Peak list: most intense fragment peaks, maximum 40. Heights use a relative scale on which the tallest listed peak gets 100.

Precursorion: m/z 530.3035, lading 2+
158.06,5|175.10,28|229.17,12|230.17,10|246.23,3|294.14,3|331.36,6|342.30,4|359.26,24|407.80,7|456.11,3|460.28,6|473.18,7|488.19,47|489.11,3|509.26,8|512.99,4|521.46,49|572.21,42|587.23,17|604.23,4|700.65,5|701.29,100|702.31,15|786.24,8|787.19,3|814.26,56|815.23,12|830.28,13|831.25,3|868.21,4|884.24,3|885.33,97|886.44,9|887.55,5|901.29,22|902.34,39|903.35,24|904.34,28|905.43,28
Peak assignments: y1-NH3+ (158.06), y1+ (175.10), y2-NH3+ (229.17), y2+ (246.23), y3+ or b1+ (359.26), y4-NH3+ (456.11), a2+ (460.28), y4+ (473.18), b2+ (488.19), b2+ isotope (489.11), parent-H2O++ (521.46), y5+ (572.21), b3+ (587.23), y6+ (701.29), y6+ isotope (702.31), b5+ (814.26), b5+ isotope (815.23), b6+ (885.33), b6+ isotope (886.44)
Best hit: [TMT6plex]-EEVNIAR
Posterior probability: 99%
Next best: nothing close
Chemical formula: C42[13C]4H79N12[15N]O15 | Theoretical neutral mass: 1058.5923 Da | Precursor mass error: +0.1 ppm | Matched intensity: 70% | Cleavages seen: 5 of 6 | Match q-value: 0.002 | Protein match: Neuronal-specific septin-3 (Septin3, Q9Z1S5) | Species: Mus musculus | Precursor neutral mass: 1058.592 Da | Residues the ladder does not order: N4-I5

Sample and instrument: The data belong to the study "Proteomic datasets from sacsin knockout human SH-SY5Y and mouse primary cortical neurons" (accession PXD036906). Organism: Mus musculus. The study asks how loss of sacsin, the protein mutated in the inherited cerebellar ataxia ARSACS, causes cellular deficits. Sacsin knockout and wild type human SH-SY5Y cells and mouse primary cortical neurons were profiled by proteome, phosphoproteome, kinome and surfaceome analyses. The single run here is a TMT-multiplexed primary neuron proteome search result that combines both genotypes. Protein cleavage by trypsin. Ions fragmented via CID. MS2 resolution: low (0.5 m/z tolerance).